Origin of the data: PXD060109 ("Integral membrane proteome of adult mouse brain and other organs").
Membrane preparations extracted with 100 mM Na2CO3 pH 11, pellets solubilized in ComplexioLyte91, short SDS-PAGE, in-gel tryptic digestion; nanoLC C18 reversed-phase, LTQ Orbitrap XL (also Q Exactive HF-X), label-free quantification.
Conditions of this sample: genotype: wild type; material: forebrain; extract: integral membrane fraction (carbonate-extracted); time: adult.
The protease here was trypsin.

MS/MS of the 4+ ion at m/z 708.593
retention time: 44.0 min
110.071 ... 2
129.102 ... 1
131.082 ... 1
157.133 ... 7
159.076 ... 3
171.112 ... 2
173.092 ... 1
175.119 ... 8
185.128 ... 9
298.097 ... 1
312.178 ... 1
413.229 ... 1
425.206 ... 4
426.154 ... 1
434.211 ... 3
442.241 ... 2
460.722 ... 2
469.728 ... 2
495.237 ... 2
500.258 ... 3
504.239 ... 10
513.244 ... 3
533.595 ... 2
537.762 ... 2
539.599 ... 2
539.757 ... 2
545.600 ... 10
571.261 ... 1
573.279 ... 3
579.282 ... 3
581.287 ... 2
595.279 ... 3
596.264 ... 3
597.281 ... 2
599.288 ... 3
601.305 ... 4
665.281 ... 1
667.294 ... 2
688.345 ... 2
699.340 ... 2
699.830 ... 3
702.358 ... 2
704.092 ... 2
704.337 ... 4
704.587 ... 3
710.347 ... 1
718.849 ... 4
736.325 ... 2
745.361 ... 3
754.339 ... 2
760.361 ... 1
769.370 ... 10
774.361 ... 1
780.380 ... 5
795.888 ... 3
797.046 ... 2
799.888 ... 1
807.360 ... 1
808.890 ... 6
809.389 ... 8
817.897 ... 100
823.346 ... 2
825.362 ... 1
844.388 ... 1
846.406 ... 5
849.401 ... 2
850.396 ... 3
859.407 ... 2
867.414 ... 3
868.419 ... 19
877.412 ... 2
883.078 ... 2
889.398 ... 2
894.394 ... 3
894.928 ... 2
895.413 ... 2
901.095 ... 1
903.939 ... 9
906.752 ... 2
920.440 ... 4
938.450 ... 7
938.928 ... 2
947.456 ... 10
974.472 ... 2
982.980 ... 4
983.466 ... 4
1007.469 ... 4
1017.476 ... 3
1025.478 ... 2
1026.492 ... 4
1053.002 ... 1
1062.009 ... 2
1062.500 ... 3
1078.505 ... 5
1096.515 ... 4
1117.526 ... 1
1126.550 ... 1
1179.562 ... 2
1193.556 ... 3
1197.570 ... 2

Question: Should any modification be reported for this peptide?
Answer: Yes, this peptide carries carbamidomethylation on C4.

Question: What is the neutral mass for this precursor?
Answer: A neutral mass of 2830.343 Da follows from (m/z − 1.00728) × 4.

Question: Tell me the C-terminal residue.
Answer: Arginine (R).

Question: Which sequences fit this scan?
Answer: LAVC(+57.02)HQASASATPTSRPYSTGSTSTHR - 99%

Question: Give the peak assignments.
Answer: 817.897 (y15^2) | 504.239 (b10-18^2) | 947.456 (y18^2) | 769.370 (y14^2) | 545.600 (y15^3) | 185.128 (b2) | 903.939 (y17^2) | 809.389 (y15-17^2) | 175.119 (y1) | 938.450 (b9) | 157.133 (a2) | 808.890 (y15-18^2) | 780.380 (b7) | 846.406 (y8) | 1078.505 (b11-18) | 1007.469 (b10-18) | 718.849 (y13^2) | 704.337 (precursor-17^4) | 1026.492 (y20^2) | 1096.515 (b11) | 982.980 (y19^2) | 425.206 (b8-18^2) | 920.440 (b9-18) | 601.305 (y5) | 745.361 (y7) | 500.258 (y4) | 513.244 (b10^2) | 1193.556 (y11) | 159.076 (internal-AS) | 704.587 (precursor-17^4+i) | 850.396 (b8-17) | 434.211 (b8^2) | 599.288 (b12^2) | 867.414 (b8) | 1017.476 (y20-18^2) | 894.928 (y17-18^2) | 688.345 (y6) | 849.401 (b8-18) | 469.728 (b9^2) | 883.078 (y25^3) | 539.757 (b11-18^2) | 1025.478 (b10) | 1179.562 (b12-18) | 1062.009 (y21^2) | 171.112 (internal-AV) | 581.287 (b5) | 460.722 (b9-18^2) | 110.071 (immonium H) | 704.092 (precursor-18^4) | 597.281 (y11^2) | 906.752 (y26^3) | 702.358 (internal-PTSRPY) | 1197.570 (b12) | 859.407 (y16-18^2) | 442.241 (internal-PTSR) | 173.092 (internal-AT) | 298.097 (internal-C(+57.02)H) | 131.082 (internal-AS-28) | 1117.526 (y22-17^2) | 413.229 (y3) | 1053.002 (y21-18^2) | 312.178 (y2) | 760.361 (y14-18^2) | 426.154 (internal-C(+57.02)HQ)

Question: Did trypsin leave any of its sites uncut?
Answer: No.